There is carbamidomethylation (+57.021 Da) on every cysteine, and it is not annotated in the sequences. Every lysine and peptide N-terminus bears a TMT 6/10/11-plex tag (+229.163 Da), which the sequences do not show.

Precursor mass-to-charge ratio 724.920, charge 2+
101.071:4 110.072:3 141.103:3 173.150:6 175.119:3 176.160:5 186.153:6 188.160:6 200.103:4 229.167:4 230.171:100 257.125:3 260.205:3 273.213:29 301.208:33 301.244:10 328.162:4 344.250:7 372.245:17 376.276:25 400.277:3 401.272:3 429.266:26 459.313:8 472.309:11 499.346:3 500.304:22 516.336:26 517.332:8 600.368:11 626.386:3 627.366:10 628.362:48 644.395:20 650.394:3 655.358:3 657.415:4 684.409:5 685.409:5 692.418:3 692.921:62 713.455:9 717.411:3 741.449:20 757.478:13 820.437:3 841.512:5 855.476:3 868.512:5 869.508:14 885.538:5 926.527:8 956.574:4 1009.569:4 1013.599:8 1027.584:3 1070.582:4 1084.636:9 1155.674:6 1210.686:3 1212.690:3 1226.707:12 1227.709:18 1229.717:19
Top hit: AAGAQIQGM(+15.99)K, almost certain, 99%
PTMs: oxidation on M9; Explained intensity: 76%; Backbone bonds with an ion: 9 of 9
Fragment annotation: whole tag 230.17 | parent-CH4SO++ 692.92 | b5+ 628.36 | b1+ 301.21 | a1+ 273.21 | b3+ 429.27 | y3-CH4SO+ 516.34 | y1+ 376.28 | b4+ 500.30 | y4-CH4SO+ 644.40 | b6+ 741.45 | b2+ 372.25 | b7+ 869.51 | y5-CH4SO+ 757.48 | a4+ 472.31 | a5+ 600.37 | a6+ 713.46 | y9-CH4SO+ 1084.64 | y2-CH4SO+ 459.31 | b8+ 926.53 | y8-CH4SO+ 1013.60 | a2+ 344.25 | a7+ 841.51 | y6-CH4SO+ 885.54 | immonium Q 101.07 | y7-CH4SO+ 956.57 | b9-CH4SO+ 1009.57 | internal AGA 200.10 | internal AGAQ 328.16 | internal GAQ 257.13 | a3+ 401.27

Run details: The sample material stems from Mus musculus. The sample: material: skeletal muscle. Protein digestion was performed with trypsin. Spectra were acquired on Q Exactive HF.